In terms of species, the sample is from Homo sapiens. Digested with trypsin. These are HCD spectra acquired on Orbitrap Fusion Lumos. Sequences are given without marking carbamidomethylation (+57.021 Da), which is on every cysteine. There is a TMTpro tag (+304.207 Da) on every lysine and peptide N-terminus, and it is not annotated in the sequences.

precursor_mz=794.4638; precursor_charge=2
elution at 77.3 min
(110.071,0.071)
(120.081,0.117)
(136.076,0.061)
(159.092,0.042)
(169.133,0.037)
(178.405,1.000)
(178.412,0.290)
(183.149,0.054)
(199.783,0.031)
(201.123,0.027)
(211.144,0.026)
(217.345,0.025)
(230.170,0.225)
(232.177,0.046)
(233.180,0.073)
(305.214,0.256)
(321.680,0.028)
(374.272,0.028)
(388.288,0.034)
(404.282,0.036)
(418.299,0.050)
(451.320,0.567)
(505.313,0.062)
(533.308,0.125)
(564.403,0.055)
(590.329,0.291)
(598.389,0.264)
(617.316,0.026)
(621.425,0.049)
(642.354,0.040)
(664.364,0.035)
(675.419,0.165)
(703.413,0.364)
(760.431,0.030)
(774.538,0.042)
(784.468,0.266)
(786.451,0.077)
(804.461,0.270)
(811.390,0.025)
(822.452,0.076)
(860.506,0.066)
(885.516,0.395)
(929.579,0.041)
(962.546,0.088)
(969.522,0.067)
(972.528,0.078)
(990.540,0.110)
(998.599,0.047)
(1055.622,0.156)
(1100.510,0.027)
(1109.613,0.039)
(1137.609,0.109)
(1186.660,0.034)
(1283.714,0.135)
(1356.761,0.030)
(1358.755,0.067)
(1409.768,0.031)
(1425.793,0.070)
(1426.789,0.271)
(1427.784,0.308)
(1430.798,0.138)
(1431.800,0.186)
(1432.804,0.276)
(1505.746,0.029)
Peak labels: 451.32: y1 +K; 598.39: y2 +F; 784.47: y3 +W; 885.52: y4 +T; 998.60: y5 +I; 1055.62: y6 +G; 1186.66: y7 +M; 533.31: b2 +PM; 590.33: b3 +G; 703.41: b4 +I; 804.46: b5 +T; 990.54: b6 +W; 1137.61: b7 +F; 786.45: b5-H2O; 972.53: b6-H2O; 374.27: a1; 505.31: a2; 675.42: a4; 962.55: a6; 1109.61: a7; 120.08: imm. F; 159.09: imm. W; 305.21: whole tag
Rank 1: PMGITWFK
How sure: 99%
Modifications: only the fixed ones | Theoretical neutral mass: 1586.9140 Da | Precursor error: -0.6 ppm | Species: Homo sapiens | Observed mass: 1586.913 Da | Order not fixed by the main ion series: none